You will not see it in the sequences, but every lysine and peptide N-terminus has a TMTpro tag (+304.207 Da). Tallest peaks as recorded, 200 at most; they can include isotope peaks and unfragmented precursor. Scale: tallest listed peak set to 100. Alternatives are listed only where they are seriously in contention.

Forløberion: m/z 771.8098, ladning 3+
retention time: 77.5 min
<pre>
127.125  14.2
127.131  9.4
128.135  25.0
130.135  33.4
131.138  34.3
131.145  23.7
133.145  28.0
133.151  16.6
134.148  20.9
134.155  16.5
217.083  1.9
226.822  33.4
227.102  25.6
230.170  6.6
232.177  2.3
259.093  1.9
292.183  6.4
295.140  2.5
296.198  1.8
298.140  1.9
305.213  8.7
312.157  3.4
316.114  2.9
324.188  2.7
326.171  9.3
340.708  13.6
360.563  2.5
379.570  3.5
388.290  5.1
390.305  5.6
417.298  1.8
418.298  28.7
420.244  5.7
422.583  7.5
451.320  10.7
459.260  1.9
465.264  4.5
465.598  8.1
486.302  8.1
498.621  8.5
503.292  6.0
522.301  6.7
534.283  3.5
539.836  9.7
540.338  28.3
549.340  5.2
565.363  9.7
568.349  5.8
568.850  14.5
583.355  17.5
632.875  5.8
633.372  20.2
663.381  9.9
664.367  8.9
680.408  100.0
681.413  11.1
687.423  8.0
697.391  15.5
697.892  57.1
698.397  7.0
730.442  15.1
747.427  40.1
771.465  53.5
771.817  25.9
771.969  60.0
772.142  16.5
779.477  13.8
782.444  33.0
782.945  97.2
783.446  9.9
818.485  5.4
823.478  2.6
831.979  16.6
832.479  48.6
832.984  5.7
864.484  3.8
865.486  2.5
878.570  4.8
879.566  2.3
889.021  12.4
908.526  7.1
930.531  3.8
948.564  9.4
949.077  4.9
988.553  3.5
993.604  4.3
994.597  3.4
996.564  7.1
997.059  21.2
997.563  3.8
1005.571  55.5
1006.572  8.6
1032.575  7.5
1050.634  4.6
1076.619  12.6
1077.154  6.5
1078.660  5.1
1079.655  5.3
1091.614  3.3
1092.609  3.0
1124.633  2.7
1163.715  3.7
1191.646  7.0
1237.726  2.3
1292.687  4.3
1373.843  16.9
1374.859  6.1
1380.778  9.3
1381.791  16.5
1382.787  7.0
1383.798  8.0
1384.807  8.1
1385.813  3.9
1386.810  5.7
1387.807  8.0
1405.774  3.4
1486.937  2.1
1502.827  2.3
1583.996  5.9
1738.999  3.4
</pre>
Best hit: LPSQPLPIIGSGKIER (0.90)
Modified residues: only the fixed ones
Molecular formula: C93[13C]14H183N23[15N]4O28
Explained intensity: 22%
Cleavages seen: 8 of 15
Measured neutral mass: 2312.408 Da
Explained peaks: 127.125 (reporter), 127.131 (reporter), 128.135 (reporter), 130.135 (reporter), 131.138 (reporter), 131.145 (reporter), 133.145 (reporter), 133.151 (reporter), 134.148 (reporter), 134.155 (reporter), 305.213 (cleaved tag), 390.305 (a1), 418.298 (b1), 687.423 (y10(2+)), 730.442 (b4), 948.564 (y15(2+)), 949.077 (b13(2+)), 993.604 (y6), 1050.634 (y7), 1163.715 (y8), 1373.843 (y10), 1486.937 (y11), 1583.996 (y12)
Likely co-fragmented peptide: LMDLSINK/2 at m/z 771.46, with 451.320 (y1), 549.340 (b2), 565.363 (y2), 664.367 (b3), 864.484 (b5), 1091.614 (b7), 1124.633 (y7)

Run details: Cleaved with trypsin. Spectrometer: Orbitrap Fusion Lumos.